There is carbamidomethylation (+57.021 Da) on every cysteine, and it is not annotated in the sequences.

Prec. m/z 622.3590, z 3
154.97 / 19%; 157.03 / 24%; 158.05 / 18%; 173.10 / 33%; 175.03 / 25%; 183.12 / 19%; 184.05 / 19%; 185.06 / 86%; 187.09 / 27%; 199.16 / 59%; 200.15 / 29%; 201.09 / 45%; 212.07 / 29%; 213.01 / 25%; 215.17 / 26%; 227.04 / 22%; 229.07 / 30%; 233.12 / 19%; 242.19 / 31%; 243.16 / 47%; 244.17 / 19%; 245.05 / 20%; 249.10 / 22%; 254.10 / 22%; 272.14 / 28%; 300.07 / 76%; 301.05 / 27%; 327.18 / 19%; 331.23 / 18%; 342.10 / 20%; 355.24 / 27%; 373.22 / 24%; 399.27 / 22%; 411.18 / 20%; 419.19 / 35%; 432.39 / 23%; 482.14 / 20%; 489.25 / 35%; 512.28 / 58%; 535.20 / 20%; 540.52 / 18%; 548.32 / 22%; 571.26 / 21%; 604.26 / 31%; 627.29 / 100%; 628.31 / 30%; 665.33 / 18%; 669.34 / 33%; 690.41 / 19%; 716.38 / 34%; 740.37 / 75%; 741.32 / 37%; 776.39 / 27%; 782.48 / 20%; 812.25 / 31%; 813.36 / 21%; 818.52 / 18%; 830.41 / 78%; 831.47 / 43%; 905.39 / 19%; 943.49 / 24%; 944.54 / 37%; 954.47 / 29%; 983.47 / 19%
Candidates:
  TALQAALLETLLDLVDR(+10) (prob. 99%)
Mods: a heavy SILAC label on R17
Formula: C76[13C]6H143N17[15N]4O27
Theoretical neutral mass: 1864.0545 Da
Precursor error: +0.4 ppm
From protein: Centrosomal protein of 72 kDa (CEP72, Q9P209)
Residues: 416-432
Protein's organism: Homo sapiens
Stretches of unproven order: T1-A2, L3-L7, T10-L11
Fragment annotation:
ion	m/z
y5	627.29
y1	185.06
y2	300.07
y6	740.37
y4	512.28
y6 isotope	741.32
b7	669.34
b2	173.10
y5 isotope	628.31
y8	954.47
y3	399.27
b8	782.48

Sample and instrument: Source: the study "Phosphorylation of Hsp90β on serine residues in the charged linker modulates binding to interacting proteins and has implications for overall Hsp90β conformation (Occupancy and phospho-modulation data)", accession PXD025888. The biological material was derived from Homo sapiens. Measured on Orbitrap Fusion. Fragment m/z values are accurate only to about 0.5.